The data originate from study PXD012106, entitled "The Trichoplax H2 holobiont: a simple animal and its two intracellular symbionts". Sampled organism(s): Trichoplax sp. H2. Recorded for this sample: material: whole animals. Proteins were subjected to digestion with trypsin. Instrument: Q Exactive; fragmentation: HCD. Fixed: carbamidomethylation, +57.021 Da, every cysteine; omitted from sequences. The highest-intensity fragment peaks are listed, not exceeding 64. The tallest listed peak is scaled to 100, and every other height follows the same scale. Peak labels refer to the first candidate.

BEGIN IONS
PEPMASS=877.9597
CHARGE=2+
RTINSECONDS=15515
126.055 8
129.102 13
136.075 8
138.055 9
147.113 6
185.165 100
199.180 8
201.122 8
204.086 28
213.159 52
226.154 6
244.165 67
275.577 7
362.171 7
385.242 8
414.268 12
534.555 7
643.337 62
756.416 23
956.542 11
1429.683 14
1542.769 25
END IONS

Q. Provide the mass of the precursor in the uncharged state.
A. (m/z − 1.00728) × 2 = 1753.905 Da.

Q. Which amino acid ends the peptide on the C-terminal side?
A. Residue: lysine (K).

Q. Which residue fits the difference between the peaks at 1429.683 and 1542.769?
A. The interval measures 113.086 and matches leucine or isoleucine (L/I), residue mass 113.084.

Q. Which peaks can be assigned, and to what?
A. 147.113 is y(1) +K | 244.165 is y(2) +P | 414.268 is y(4) +GL | 643.337 is y(7) +GGD | 756.416 is y(8) +L | 956.542 is y(10) +SL | 1429.683 is y(14) | 1542.769 is y(15) +L | 213.159 is b(2) +VI | 129.102 is y(1)-H2O | 226.154 is y(2)-H2O | 185.165 is a(2) | 201.122 is int(SL)

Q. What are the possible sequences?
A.
- VILDDNESLLGGDGLPK: 99%

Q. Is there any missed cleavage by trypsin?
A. None present.